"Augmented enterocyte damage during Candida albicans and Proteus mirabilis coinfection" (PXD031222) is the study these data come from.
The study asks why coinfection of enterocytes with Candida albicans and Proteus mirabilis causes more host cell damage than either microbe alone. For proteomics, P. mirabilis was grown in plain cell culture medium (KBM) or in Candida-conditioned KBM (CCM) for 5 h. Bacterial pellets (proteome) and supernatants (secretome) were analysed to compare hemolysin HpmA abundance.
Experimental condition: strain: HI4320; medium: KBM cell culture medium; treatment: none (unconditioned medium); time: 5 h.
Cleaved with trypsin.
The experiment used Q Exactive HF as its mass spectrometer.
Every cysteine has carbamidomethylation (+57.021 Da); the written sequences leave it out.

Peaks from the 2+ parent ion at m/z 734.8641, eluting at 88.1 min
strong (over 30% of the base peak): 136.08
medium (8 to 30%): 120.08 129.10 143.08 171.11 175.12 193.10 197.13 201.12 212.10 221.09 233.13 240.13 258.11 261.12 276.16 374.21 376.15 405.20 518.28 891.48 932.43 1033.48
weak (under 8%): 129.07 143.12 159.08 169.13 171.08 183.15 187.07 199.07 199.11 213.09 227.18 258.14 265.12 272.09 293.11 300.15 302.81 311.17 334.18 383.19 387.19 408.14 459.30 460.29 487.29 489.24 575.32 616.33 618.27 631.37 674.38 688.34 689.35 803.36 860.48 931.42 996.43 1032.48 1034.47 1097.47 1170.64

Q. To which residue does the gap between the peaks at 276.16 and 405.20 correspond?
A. Difference 129.04, in line with glutamate (E) (residue mass 129.04).

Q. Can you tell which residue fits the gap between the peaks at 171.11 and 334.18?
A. The spacing of 163.07 matches tyrosine (Y), whose residue mass is 163.06.

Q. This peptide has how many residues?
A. Length: 12 residues.

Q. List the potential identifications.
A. {"LGYEDPYLIEKE": "99%"}

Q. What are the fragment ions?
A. 276.16 [y_2], 405.20 [y_3], 518.28 [y_4], 631.37 [y_5], 891.48 [y_7], 171.11 [b_2], 334.18 [b_3], 387.19 [y_3-H2O], 143.12 [a_2], 374.21 [PYL internal], 376.15 [DPY internal], 408.14 [YED internal], 487.29 [PYLI internal], 489.24 [DPYL internal], 616.33 [PYLIE internal], 136.08 [imm(Y)]

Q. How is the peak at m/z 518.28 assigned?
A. m/z 518.28 is identified as y_4, representing the last 4 residues (IEKE), charge 1+.

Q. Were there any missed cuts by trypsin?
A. Missed cleavage count: 1; located after K11.

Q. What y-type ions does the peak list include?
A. y2, y3, y4, y5 and y7.